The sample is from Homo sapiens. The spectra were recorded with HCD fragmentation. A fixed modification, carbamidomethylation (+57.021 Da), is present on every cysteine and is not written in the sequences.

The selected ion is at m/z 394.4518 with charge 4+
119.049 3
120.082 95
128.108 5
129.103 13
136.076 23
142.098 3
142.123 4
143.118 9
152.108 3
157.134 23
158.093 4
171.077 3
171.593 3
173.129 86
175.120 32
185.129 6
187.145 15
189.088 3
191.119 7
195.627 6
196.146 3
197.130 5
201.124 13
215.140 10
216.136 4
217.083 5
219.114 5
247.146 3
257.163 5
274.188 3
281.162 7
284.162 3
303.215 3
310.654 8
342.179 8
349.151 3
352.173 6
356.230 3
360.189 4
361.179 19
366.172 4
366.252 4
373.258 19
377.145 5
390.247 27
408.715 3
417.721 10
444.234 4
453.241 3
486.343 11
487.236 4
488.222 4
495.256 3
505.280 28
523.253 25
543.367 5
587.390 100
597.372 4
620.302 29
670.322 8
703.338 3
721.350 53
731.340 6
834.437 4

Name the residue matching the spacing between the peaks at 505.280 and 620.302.
That is a gap of 115.022, so it matches aspartate (D) (residue mass 115.027).

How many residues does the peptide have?
Length: 14 residues.

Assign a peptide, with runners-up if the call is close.
KSGSYFALTDDSKR
ID confidence: 99%
Not ruled out: none close

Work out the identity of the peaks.
* 120.082 = imm(F)
* 136.076 = imm(Y)
* 157.134 = internal AL-28
* 158.093 = y1-17
* 171.593 = b4-18^2
* 175.120 = y1
* 185.129 = internal AL
* 187.145 = internal LT-28
* 189.088 = internal TD-28
* 191.119 = internal FA-28
* 195.627 = y3^2
* 197.130 = internal LT-18
* 215.140 = internal LT
* 216.136 = b2
* 217.083 = internal TD
* 219.114 = internal FA
* 303.215 = y2
* 310.654 = y5^2
* 342.179 = b4-18
* 352.173 = y6-18^2
* 360.189 = b4
* 361.179 = y6^2
* 390.247 = y3
* 408.715 = y7-18^2
* 417.721 = y7^2
* 444.234 = y8-18^2
* 453.241 = y8^2
* 495.256 = a5
* 505.280 = y4
* 523.253 = b5
* 620.302 = y5
* 670.322 = b6
* 703.338 = y6-18
* 721.350 = y6
* 834.437 = y7